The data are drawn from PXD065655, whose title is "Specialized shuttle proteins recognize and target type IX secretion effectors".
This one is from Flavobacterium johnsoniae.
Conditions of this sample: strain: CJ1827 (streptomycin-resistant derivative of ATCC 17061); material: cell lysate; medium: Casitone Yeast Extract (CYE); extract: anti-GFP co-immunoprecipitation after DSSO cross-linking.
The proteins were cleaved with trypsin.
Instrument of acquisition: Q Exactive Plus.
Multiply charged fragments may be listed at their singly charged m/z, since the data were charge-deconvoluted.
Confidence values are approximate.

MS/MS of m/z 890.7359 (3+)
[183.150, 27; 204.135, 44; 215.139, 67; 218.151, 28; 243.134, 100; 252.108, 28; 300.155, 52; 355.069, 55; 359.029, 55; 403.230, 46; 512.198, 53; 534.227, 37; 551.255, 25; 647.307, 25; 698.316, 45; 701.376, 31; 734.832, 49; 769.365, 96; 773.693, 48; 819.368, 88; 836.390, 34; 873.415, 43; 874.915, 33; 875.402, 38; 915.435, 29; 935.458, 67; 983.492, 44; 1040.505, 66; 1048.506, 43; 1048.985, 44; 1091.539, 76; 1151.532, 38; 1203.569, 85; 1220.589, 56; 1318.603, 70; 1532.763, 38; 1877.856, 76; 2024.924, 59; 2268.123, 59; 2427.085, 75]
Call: IEGAGM(ox)AFESETIDYGTIAH(cam)NADGK
Estimated confidence: toss-up, 40%
Next best: IEGAGM(ox)AFESETIDYGTIAHNAD(cam)GK (long shot, 30%)
Positional isomers that this scan does not fully resolve.
Explained peaks for the first candidate: 204.14 (y2) | 215.14 (a2) | 243.13 (b2) | 300.16 (b3) | 698.32 (y6) | 769.37 (y7) | 874.92 (y16²⁺) | 983.49 (y9) | 1040.51 (y10) | 1203.57 (y11) | 1318.60 (y12) | 1877.86 (y17) | 2024.92 (y18)